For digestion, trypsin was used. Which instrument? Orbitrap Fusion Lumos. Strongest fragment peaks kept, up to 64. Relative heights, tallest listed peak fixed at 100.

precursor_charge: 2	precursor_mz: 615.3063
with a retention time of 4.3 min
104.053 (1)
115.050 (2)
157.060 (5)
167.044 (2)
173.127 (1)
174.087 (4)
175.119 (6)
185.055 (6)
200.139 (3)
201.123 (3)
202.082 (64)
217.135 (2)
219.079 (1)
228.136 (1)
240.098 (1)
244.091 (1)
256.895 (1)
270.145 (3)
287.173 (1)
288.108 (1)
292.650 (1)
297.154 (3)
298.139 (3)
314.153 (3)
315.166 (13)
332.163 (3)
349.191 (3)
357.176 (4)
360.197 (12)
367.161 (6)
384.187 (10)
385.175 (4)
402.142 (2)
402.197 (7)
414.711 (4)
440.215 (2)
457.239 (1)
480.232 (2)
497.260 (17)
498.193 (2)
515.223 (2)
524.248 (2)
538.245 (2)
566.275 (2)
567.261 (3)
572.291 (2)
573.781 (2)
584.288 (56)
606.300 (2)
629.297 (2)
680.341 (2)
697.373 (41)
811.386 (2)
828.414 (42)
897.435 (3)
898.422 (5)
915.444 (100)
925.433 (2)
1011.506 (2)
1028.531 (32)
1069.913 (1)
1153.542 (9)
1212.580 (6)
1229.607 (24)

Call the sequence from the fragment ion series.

Precursor m/z = 615.3063, charge = 2+, neutral mass = 1228.598 Da.

Series: y; read from: C-terminus; start: water plus a proton (19.018):
y1 175.119: +156.101 = R
y3 360.197: +185.078 = possibly A + N, or G + Q (order not shown)
y4 497.260: +137.063 = H
y5 584.288: +87.028 = S
y6 697.373: +113.085 = L/I
y7 828.414: +131.041 = M
y8 915.444: +87.030 = S
y9 1028.531: +113.087 = L/I
Subtract the last y ion from the whole peptide (MH+): 201.07 = possibly N + S (order not shown)

b series from the N-terminal end, starting value H+ (1.007):
b2 202.082: +201.075 = possibly N + S (order not shown)
b3 315.166: +113.084 = L/I
b4 402.197: +87.031 = S

So far the sequence reads <201.075>LSMLSH<185.078>R, with masses in place of the unread parts. Each L may be isoleucine.

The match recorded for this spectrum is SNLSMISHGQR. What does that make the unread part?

The gap of 201.075 is SN, calculated 201.075.
The gap of 185.078 is GQ, calculated 185.080.
Its calculated mass is 1228.598 Da, and the precursor gives 1228.598.

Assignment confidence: 99%
Identified fragments: 175.119 = y1; 360.197 = y3; 497.260 = y4; 584.288 = y5; 292.650 = y5²⁺; 697.373 = y6; 349.191 = y6²⁺; 828.414 = y7; 414.711 = y7²⁺; 915.444 = y8; 1028.531 = y9; 202.082 = b2; 315.166 = b3; 402.197 = b4; 480.232 = y4-NH3; 566.275 = y5-H2O; 567.261 = y5-NH3; 680.341 = y6-NH3; 811.386 = y7-NH3; 897.435 = y8-H2O; 898.422 = y8-NH3; 1011.506 = y9-NH3; 185.055 = b2-NH3; 297.154 = b3-H2O; 298.139 = b3-NH3; 384.187 = b4-H2O; 385.175 = b4-NH3; 515.223 = b5-H2O; 629.297 = b6-NH3; 174.087 = a2; 287.173 = a3; 606.300 = precursor-H2O²⁺; 1229.607 = precursor; 173.127 = internal LS-CO; 200.139 = internal NL-CO; 201.123 = internal LS; 219.079 = internal SM; 228.136 = internal NL; 314.153 = internal LSM-H2O; 332.163 = internal LSM; 104.053 = imm. M